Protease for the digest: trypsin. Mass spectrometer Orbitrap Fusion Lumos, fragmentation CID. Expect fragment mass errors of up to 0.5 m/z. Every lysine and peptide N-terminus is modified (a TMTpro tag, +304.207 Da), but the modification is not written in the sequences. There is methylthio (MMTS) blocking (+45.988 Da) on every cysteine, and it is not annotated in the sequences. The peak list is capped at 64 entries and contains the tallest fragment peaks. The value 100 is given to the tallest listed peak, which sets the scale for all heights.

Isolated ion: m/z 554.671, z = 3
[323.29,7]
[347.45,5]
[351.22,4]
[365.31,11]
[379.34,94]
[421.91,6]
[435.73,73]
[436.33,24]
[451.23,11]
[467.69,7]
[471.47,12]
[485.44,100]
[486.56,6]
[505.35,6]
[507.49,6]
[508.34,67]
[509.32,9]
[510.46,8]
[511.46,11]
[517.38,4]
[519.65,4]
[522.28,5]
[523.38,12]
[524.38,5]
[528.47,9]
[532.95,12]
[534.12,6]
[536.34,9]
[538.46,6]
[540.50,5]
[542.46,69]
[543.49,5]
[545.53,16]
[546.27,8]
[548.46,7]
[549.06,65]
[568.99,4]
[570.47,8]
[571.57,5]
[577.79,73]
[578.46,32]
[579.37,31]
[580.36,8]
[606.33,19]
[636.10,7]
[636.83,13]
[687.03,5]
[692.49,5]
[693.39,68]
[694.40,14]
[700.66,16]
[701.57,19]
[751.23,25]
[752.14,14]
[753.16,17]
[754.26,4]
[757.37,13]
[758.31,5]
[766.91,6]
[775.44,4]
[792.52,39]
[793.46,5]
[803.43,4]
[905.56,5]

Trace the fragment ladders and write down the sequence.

Precursor neutral mass is 1660.991 Da (m/z 554.671, charge state 3+).

y series from the C-terminal end, starting value H2O + H+ (19.018):
y1 451.23: +432.21 = K(+304.21)
y2 508.34: +57.11 = G
y3 579.37: +71.03 = A
y4 693.39: +114.02 = N
y5 792.52: +99.13 = V
y6 905.56: +113.04 = L/I
Subtracting the last y ion from MH+: 756.44 = unidentified residues

We read the b series from the N-terminus, starting from a proton (1.007):
b2 523.38: +522.37 = a gap that fits A + F, or A + M(+15.99), or M + S, after taking off the terminal +304.21 (order open)
b4 757.37: +233.99 = a gap that fits A + Y, or F + S, or H + P, or M(+15.99) + S (order open)

These singly charged ions give only part of the sequence: <522.37><233.99>LVNAGK. I and L are not distinguished.

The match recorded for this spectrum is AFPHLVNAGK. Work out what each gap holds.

[TMTpro]-AF weighs 522.313, for the gap of 522.37.
PH weighs 234.112, for the gap of 233.99.
Calculated mass 1660.991 Da; observed 1660.991 Da.

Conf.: firm, 99%
What each peak is: y1 (451.23) | y2 (508.34) | y3 (579.37) | y4 (693.39) | y5 (792.52) | y6 (905.56) | y8(2+) (570.47) | b2 (523.38) | b4 (757.37) | b4(2+) (379.34) | b5(2+) (435.73) | b6(2+) (485.44) | b7(2+) (542.46) | b8(2+) (577.79) | b9(2+) (606.33) | b2-18 (505.35) | p-18(3+) (549.06) | y2+i (509.32) | b2+i (524.38) | y3+i (580.36) | y4+i (694.40) | b4+i (758.31) | y5+i (793.46)